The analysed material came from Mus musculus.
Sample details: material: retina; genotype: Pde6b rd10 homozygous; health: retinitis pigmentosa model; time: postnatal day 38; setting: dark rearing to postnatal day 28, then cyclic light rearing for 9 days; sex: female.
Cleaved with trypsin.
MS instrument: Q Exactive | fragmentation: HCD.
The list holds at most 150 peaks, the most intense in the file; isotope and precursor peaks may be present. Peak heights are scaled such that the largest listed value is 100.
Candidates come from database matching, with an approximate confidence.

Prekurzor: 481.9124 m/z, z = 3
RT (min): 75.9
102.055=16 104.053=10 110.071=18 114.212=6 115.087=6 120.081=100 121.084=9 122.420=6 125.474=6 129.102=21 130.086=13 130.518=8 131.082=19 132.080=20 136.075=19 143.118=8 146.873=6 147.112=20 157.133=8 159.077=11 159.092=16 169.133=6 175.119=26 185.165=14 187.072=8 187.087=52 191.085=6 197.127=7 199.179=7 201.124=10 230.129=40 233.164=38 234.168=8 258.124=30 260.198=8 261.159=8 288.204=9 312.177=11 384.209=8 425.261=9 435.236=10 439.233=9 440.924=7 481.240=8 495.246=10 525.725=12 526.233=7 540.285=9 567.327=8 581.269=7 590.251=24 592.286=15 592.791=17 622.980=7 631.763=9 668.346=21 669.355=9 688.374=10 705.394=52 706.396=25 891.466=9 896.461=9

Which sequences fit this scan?
- FLSAEEVQDHLR (0.99)

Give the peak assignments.
Imm-F = 120.081 | a2 = 233.164 | y1 = 175.119 | y5 = 668.346 | Imm-H = 110.071 | y10(2+) M+1 = 592.791 | Imm-E = 102.055 | y10(2+) = 592.286 | y3 = 425.261 | y7 = 896.461 | Imm-F M+1 = 121.084 | y4 = 540.285 | y2 = 288.204 | y5 M+1 = 669.355 | b2 = 261.159 | a2 M+1 = 234.168 | y6(2+) = 384.209